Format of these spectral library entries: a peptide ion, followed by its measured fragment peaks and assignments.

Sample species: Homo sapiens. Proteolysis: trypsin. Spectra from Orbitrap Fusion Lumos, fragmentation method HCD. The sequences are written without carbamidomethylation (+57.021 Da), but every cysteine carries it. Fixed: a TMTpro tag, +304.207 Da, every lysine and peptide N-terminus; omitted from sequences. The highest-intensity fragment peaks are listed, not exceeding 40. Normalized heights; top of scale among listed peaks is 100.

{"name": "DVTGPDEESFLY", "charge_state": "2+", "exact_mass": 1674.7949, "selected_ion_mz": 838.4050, "peakList": [[120.0808, 76, "Imm-F"], [178.4050, 28], [178.4117, 11], [182.0810, 6, "y(1)"], [207.1126, 12], [213.0867, 20, "int(PD)"], [233.1646, 12], [259.0924, 6, "int(EE)"], [270.1083, 24, "int(GPD)"], [295.1650, 18, "y(2)"], [310.1032, 8], [328.1139, 7], [330.1880, 8], [342.1294, 24, "int(PDE)"], [371.1560, 11, "int(TGPD)"], [399.1507, 16, "int(GPDE)"], [420.2415, 27, "b(1)"], [422.2303, 6], [436.2278, 22], [445.2330, 8], [471.1720, 9, "int(PDEE)"], [486.7514, 6], [500.7489, 11], [509.7543, 14], [519.3100, 46, "b(2)"], [528.1932, 7], [540.1933, 7], [597.2149, 7], [602.3472, 13, "b(3)-H2O"], [620.3575, 100, "b(3)"], [659.3685, 13, "b(4)-H2O"], [677.3788, 100, "b(4)"], [889.4583, 64, "b(6)"], [1018.5001, 34, "b(7)"], [1147.5424, 19, "b(8)"], [1216.5637, 87, "b(9)-H2O"], [1234.5757, 27, "b(9)"], [1353.6486, 6, "a(10)"], [1363.6318, 6, "b(10)-H2O"], [1381.6433, 6, "b(10)"]]}
Estimated confidence: 99%

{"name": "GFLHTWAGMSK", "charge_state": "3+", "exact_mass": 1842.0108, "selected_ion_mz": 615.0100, "peakList": [[110.0713, 51, "Imm-H"], [159.0915, 9, "Imm-W"], [178.4033, 12], [178.4100, 23], [230.1699, 7], [239.1136, 5, "int(HT)"], [260.1392, 8, "int(TW-CO)"], [288.1339, 5, "int(TW)"], [305.2141, 5, "intact tag"], [366.2298, 5], [380.2271, 50, "b(4)^2+"], [407.7483, 21], [408.7379, 18], [416.7535, 10], [421.7459, 36, "b(5)-H2O^2+"], [430.7512, 54, "b(5)^2+"], [451.3200, 16, "y(1)"], [481.3094, 6, "a(2)"], [500.7880, 18], [509.3043, 36, "b(2)"], [509.7937, 7], [514.7857, 6, "b(6)-H2O^2+"], [523.7913, 5, "b(6)^2+"], [537.2964, 10], [538.3521, 37, "y(2)"], [550.3037, 8, "b(7)-H2O^2+"], [559.3094, 5, "b(7)^2+"], [565.8063, 5], [578.8149, 5, "b(8)-H2O^2+"], [587.8199, 8, "b(8)^2+"], [594.3934, 14, "a(3)"], [621.3865, 5], [622.3885, 100, "b(3)"], [669.3929, 13, "y(3)"], [726.4141, 54, "y(4)"], [731.4525, 10, "a(4)"], [759.4478, 15, "b(4)"], [797.4509, 48, "y(5)"], [983.5300, 21, "y(6)"], [1084.5779, 8, "y(7)"]]}
Estimated confidence: 99%

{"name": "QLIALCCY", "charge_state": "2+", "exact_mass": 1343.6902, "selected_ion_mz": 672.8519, "peakList": [[116.0166, 5], [136.0758, 8, "Imm-Y"], [139.0503, 4], [157.1335, 3], [161.0379, 4], [178.0644, 19], [178.4057, 22], [178.4122, 3], [182.0811, 4, "y(1)"], [230.1700, 3], [254.1498, 3], [274.1219, 4, "int(LC)"], [279.0796, 9], [280.0637, 6], [296.1061, 7], [304.0417, 3], [316.2269, 4], [321.0685, 16, "int(CC)"], [324.1012, 11, "y(2)-H2O"], [325.0853, 9], [330.2245, 8], [342.1116, 33, "y(2)"], [345.1589, 3, "int(ALC)"], [365.7427, 6], [405.2784, 4, "a(1)"], [433.2733, 37, "b(1)"], [451.3198, 3], [484.1315, 4, "y(3)-H2O"], [502.1421, 11, "y(3)"], [518.3624, 6, "a(2)"], [546.3571, 70, "b(2)"], [631.4462, 8, "a(3)"], [659.4410, 59, "b(3)"], [702.4830, 4, "a(4)"], [730.4780, 100, "b(4)"], [815.5668, 5, "a(5)"], [843.5617, 35, "b(5)"], [912.5830, 9], [975.5972, 5, "a(6)"], [1003.5920, 6, "b(6)"]]}
Estimated confidence: 99%